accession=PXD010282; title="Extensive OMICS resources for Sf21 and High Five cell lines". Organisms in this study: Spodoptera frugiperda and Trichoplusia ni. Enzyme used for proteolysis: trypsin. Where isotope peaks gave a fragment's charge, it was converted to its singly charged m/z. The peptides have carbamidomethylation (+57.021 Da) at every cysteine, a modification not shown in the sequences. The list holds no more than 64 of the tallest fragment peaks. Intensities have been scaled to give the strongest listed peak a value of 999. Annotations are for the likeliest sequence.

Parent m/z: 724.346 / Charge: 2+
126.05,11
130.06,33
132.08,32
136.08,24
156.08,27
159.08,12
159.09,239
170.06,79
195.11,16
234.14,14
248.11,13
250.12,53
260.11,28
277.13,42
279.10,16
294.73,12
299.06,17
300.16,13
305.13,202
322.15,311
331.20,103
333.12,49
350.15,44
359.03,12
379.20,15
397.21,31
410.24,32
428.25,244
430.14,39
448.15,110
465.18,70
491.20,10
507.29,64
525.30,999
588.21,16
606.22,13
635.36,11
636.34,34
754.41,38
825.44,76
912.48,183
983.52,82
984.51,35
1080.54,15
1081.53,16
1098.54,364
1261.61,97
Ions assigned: {"y2": 234.14, "y3": 331.20, "y4": 428.25, "y5": 525.30, "y7": 754.41, "y8": 825.44, "y9": 912.48, "y10": 983.52, "y11": 1098.54, "y12": 1261.61, "b2": 350.15, "b3": 465.18, "y4-H2O": 410.24, "y5-H2O": 507.29, "y6-H2O": 635.36, "y6-NH3": 636.34, "y11-H2O": 1080.54, "a2": 322.15, "AS internal": 159.08, "PP internal": 195.11, "YD internal": 279.10, "PPPS internal": 379.20, "imm. Y": 136.08, "imm. W": 159.09}
Candidates:
- WYDASATQPPPSK: 99%
PTMs: none
Molecular formula: C66H94N16O21
Monoisotopic mass: 1446.6779 Da
Intensity explained: 78%
Bonds covered: 10 of 12
Precursor neutral mass: 1446.677 Da
Order taken from the database: T7-Q8, S12-K13